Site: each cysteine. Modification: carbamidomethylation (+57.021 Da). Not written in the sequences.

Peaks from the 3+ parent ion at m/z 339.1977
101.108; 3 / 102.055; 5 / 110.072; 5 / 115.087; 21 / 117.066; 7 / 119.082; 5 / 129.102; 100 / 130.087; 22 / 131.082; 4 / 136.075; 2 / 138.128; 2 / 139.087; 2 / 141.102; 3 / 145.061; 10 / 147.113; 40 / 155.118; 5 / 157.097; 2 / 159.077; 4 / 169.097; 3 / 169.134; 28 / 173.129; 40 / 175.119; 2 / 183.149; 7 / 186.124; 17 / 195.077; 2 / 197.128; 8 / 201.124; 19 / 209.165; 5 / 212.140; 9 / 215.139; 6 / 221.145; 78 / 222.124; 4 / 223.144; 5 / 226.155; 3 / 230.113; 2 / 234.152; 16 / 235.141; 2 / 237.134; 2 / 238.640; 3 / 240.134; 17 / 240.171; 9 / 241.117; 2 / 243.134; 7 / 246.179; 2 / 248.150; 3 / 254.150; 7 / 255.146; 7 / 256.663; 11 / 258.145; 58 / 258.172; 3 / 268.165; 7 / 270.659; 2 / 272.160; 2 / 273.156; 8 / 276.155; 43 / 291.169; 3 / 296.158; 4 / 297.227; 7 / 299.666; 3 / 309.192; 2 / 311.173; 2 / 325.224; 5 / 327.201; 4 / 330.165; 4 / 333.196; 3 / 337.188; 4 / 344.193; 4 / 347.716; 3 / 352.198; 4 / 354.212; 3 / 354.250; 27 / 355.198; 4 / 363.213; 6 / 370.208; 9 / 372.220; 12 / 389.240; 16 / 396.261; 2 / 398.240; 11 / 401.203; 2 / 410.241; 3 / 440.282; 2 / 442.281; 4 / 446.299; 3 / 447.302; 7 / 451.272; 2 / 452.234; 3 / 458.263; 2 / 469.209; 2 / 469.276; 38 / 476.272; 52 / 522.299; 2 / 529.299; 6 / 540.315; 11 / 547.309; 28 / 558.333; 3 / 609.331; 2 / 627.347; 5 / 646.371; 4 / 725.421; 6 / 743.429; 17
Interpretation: SGKPVASIEK (confidence 0.99)
Modifications: none | Precursor mass error: +0.3 ppm | Backbone bonds with an ion: 8 of 9 | Protein: Malate dehydrogenase 1 (mdh1, Q2T7J2) | Location: 172-181 | Protein's organism: Burkholderia thailandensis | Observed mass: 1014.571 Da | Order not shown by the fragments: S1-G2
Peak assignments:
- 101.108: imm(K)
- 102.055: imm(E)
- 117.066: a2
- 129.102: y1-H2O
- 130.087: y1-NH3
- 131.082: internal AS-CO
- 145.061: b2
- 147.113: y1
- 159.077: internal AS
- 169.134: internal PV-CO
- 173.129: internal SI-CO
- 186.124: internal GK
- 197.128: internal PV
- 201.124: internal SI
- 215.139: internal IE-CO
- 226.155: internal KP
- 235.141: b5++
- 238.640: y4++
- 243.134: internal IE
- 254.150: internal ASI-H2O
- 255.146: b3-H2O
- 258.145: y2-H2O
- 268.165: internal PVA
- 270.659: b6++
- 272.160: internal ASI
- 273.156: b3
- 276.155: y2
- 325.224: internal KPV
- 330.165: internal SIE
- 333.196: parent-H2O+++
- 352.198: b4-H2O
- 355.198: internal PVAS
- 363.213: y7-H2O++
- 370.208: b4
- 372.220: y7++
- 389.240: y3
- 396.261: internal KPVA
- 401.203: internal ASIE
- 451.272: b5-H2O
- 458.263: y4-H2O
- 469.276: b5
- 476.272: y4
- 522.299: b6-H2O
- 529.299: y5-H2O
- 540.315: b6
- 547.309: y5
- 609.331: b7-H2O
- 627.347: b7
- 646.371: y6
- 725.421: y7-H2O
- 743.429: y7

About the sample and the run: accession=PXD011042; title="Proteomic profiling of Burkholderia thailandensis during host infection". The study's record names Homo sapiens and Burkholderia thailandensis. Sample conditions: extract: total lysate (input); fraction: gel band 9. For digestion, trypsin was used. Acquisition instrument: Q Exactive.